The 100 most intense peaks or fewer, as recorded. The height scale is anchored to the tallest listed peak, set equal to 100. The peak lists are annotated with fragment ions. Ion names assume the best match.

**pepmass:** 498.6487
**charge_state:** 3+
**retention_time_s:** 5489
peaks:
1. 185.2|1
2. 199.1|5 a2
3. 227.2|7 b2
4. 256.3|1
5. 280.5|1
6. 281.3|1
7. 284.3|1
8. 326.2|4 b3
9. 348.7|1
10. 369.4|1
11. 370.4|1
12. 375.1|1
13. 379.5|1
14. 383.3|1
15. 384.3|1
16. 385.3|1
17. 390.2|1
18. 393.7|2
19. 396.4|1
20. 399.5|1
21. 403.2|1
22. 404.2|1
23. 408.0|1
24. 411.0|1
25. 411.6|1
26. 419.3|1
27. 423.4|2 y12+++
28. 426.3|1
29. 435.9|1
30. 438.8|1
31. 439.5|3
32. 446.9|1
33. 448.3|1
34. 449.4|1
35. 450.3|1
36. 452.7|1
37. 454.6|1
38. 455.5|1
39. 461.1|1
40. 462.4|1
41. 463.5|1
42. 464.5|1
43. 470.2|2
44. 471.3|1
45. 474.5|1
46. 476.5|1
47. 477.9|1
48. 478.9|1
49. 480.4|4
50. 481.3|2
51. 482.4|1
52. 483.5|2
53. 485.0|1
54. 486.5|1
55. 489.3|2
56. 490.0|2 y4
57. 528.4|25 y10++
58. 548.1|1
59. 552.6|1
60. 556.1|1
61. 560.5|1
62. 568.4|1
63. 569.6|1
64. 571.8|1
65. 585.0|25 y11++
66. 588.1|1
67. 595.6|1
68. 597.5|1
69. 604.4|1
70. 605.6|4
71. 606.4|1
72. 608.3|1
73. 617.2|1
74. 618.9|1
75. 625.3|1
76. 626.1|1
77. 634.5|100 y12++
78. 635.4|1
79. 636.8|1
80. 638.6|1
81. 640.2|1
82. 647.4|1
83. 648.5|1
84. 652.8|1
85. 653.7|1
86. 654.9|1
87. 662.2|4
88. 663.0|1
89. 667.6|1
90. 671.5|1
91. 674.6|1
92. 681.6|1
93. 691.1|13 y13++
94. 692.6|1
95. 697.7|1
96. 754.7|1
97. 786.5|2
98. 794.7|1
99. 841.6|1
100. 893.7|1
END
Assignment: ILVLGVLPAKDIDK (fairly confident)
Calculated monoisotopic mass: 1492.9229 Da; Intensity explained: 70%; Cleavages seen: 5 of 13; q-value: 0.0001; Observed mass: 1492.924 Da

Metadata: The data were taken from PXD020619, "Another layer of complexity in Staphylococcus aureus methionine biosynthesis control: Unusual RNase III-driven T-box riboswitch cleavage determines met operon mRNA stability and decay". The biological source of the sample is Staphylococcus aureus subsp. aureus str. Newman. Enzyme used for proteolysis: trypsin. Fragmentation method: CID. Expect fragment mass errors of up to 0.5 m/z.